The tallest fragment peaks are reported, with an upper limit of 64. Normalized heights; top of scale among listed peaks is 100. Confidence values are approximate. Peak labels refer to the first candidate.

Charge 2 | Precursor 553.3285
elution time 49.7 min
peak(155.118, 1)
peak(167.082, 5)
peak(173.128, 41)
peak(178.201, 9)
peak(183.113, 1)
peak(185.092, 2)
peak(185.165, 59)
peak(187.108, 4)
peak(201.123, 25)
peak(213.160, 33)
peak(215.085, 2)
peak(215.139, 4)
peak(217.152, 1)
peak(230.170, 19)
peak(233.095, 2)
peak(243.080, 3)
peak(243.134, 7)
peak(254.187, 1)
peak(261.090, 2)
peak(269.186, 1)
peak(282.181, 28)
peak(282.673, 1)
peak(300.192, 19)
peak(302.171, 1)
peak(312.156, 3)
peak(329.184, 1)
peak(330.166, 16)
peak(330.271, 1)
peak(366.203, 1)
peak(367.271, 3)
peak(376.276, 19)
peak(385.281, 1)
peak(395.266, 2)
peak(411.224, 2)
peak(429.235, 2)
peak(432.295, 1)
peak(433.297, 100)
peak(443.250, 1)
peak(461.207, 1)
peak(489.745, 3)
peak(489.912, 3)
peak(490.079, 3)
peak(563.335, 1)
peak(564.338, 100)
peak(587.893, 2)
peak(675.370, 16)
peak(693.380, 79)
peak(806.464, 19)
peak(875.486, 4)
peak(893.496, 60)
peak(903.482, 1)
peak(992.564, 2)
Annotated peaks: SL-CO internal at 173.128, SL-H2O internal at 183.113, a(2) at 185.165, VS internal at 187.108, SL internal at 201.123, b(2) at 213.160, LE-CO internal at 215.139, cleaved tag at 230.170, EM-CO internal at 233.095, EM-H2O internal at 243.080, LE internal at 243.134, EM internal at 261.090, b(3)-H2O at 282.181, b(3) at 300.192, SLE-H2O internal at 312.156, SLE internal at 330.166, y(1) at 376.276, b(4)-H2O at 395.266, VSLE internal at 429.235, y(2) at 433.297, SLEM internal at 461.207, y(3) at 564.338, y(4)-H2O at 675.370, y(4) at 693.380, y(5) at 806.464, y(6)-H2O at 875.486, y(6) at 893.496, y(7) at 992.564
Best match: LVSLEMGK[TMT6plex]
Confidence: 99%
Modified residues: a TMT 6/10/11-plex tag on K8
Theoretical neutral mass: 1104.6416 Da
Error: +0.8 ppm
Bond coverage: 7 of 7
From protein: Alpha-aminoadipic semialdehyde dehydrogenase (Aldh7a1, Q9DBF1)
Location: 131-138
Neutral mass: 1104.642 Da

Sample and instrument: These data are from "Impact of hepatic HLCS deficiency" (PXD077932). The specimen is from Mus musculus. The sample: run type: fraction series; material: liver; genotype: Hlcs floxed; time: 24 h fasted; tmt mix: eGFP-injected control and iCre-injected Hlcs liver knockout; fraction: 4. The digesting enzyme was trypsin. Fragmentation was carried out by HCD, with Orbitrap Fusion Lumos as the instrument.